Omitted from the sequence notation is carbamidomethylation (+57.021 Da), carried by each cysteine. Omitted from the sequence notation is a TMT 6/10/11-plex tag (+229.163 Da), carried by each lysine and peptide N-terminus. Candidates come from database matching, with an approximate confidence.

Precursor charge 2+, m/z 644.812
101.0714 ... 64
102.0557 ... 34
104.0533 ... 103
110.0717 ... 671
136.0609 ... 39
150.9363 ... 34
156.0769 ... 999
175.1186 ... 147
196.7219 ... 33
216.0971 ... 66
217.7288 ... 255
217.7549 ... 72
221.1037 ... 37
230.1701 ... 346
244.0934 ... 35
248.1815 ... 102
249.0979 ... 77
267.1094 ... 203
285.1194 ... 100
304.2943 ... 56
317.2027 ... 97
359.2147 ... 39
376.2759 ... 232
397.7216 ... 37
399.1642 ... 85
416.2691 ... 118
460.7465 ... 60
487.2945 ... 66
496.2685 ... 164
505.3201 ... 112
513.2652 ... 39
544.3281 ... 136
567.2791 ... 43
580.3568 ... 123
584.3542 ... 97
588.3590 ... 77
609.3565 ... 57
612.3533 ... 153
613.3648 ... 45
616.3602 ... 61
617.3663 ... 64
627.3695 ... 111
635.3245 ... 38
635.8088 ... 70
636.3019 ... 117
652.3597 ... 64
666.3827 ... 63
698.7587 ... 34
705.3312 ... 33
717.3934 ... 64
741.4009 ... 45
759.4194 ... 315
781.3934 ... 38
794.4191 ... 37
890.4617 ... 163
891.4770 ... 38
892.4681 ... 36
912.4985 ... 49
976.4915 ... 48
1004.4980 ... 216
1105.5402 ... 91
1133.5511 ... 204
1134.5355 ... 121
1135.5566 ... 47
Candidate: SVGATNMNEH
Est. probability: 99%
Alternative assignments: nothing close
Modified residues: only the fixed ones | Chemical formula: C49[13C]4H86N15[15N]O19S | Calculated monoisotopic mass: 1287.6080 Da | Matched intensity: 57% | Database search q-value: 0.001 | Neutral mass: 1287.609 Da
Fragment annotation: 156.0769 = y_1+ | 110.0717 = Imm-H | 230.1701 = tag ion | 759.4194 = b_6+ | 1004.4980 = b_8+ | 1133.5511 = b_9+ | 267.1094 = y_2-H2O+ | 890.4617 = b_7+ | 544.3281 = b_4+ | 416.2691 = b_2+ | 636.3019 = precursor-NH3++ | 627.3695 = b_5-H2O+ | 104.0533 = Imm-M | 285.1194 = y_2+ | 317.2027 = b_1+ | 399.1642 = y_3+ | 635.8088 = precursor-H2O++ | 216.0971 = int(TN) | 741.4009 = b_6-H2O+ | 244.0934 = int(NE) | 102.0557 = Imm-E

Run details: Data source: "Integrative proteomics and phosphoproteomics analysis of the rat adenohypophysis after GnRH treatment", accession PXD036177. Sample organism: Rattus norvegicus. Sample details: material: adenohypophysis; multiplexed conditions: negative control and GnRH (gonadorelin) treated. enzyme=trypsin. The spectra come from Q Exactive HF, and fragmentation was by HCD.